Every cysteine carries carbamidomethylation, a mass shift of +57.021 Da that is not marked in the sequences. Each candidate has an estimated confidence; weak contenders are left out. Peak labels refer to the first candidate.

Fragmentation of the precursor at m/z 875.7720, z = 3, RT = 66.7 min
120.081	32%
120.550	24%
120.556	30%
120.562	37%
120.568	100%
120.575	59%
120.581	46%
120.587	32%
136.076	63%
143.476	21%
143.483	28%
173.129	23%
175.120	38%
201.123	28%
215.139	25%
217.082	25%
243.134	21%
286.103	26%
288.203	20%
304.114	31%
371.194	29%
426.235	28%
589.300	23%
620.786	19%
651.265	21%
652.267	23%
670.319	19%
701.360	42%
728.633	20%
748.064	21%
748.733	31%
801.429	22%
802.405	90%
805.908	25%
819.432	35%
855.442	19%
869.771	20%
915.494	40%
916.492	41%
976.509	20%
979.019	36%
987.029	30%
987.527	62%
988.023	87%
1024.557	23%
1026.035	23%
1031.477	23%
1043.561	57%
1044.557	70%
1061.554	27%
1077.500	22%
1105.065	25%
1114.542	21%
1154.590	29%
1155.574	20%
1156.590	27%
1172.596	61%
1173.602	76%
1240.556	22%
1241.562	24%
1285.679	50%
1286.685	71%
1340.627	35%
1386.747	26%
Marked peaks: 136.076 is immonium Y; 175.120 is y1; 217.082 is b2; 286.103 is b3-H2O; 288.203 is y2; 304.114 is b3; 426.235 is int. PSIQ; 589.300 is int. PSIQY; 701.360 is y6-NH3; 801.429 is y7-H2O; 802.405 is y7-NH3; 819.432 is y7; 869.771 is prec-H2O^3; 915.494 is y8-NH3; 916.492 is y8-NH3 13C; 987.029 is y17-H2O^2; 987.527 is y17-H2O^2 13C; 988.023 is y17-H2O^2 13C2; 1061.554 is y9; 1105.065 is y19^2; 1172.596 is y10-H2O; 1173.602 is y10-H2O 13C; 1285.679 is y11-H2O; 1286.685 is y11-H2O 13C
Possible peptides: {"TDSLSMPSIQYVLEQ(deam)LTSNQTLR": "moderate, 65%", "TDSLSMPSIQ(deam)YVLEQLTSNQTLR": "very low, 10%", "none of these": "very low, 25%"}
Same sequence; the site is what is uncertain.
Measured neutral mass: 2624.294 Da

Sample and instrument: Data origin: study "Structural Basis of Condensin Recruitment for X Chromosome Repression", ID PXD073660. Species sampled: Caenorhabditis elegans. Conditions of this sample: treatment: BS3 cross-linking; dose: 0.5 mM BS3; extract: in-gel trypsin digest of cross-linked bands. Proteins were proteolysed with trypsin. Measurements were performed with Orbitrap Ascend as the instrument.